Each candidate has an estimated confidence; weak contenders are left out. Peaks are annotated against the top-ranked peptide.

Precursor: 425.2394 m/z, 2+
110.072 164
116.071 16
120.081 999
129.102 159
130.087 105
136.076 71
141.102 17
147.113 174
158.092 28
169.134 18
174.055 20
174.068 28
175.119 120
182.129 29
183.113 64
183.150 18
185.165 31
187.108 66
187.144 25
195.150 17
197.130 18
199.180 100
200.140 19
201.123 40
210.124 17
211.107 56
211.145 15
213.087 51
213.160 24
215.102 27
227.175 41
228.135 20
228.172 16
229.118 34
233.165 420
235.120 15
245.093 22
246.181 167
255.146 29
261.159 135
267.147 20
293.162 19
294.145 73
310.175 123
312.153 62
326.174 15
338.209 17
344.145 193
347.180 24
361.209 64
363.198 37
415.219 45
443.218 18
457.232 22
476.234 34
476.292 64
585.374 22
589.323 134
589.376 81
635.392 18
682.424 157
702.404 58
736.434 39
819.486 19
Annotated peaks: 147.113 -> y1 | 246.181 -> y2 | 361.209 -> y3 | 476.234 -> y4 | 589.323 -> y5 | 702.404 -> y6 | 261.159 -> b2 | 129.102 -> y1-H2O | 130.087 -> y1-NH3 | 228.172 -> y2-H2O | 233.165 -> a2 | 187.108 -> DV-CO internal | 199.180 -> LL-CO internal | 201.123 -> LD-CO internal | 215.102 -> DV internal | 227.175 -> LL internal | 229.118 -> LD internal | 344.145 -> LDD internal | 457.232 -> LLDD internal | 120.081 -> immonium F
Candidates:
#1 FLLDDVK [0.99]
Mods: none
Error: -0.1 ppm
Matched intensity: 62%
Bond coverage: 6 of 6
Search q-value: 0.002
Species: Spodoptera frugiperda
Observed mass: 848.464 Da
Order taken from the database: none

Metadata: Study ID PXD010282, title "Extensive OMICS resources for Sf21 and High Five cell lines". Species listed for the study: Spodoptera frugiperda and Trichoplusia ni. Experimental condition: strain: Sf21; material: cells; extract: tryptic peptides, high pH reversed-phase prefractionated; method: MaxQuant Andromeda peak list, HCD FTMS. Cleaved with trypsin. Note that fragments of known charge are reported as if singly charged.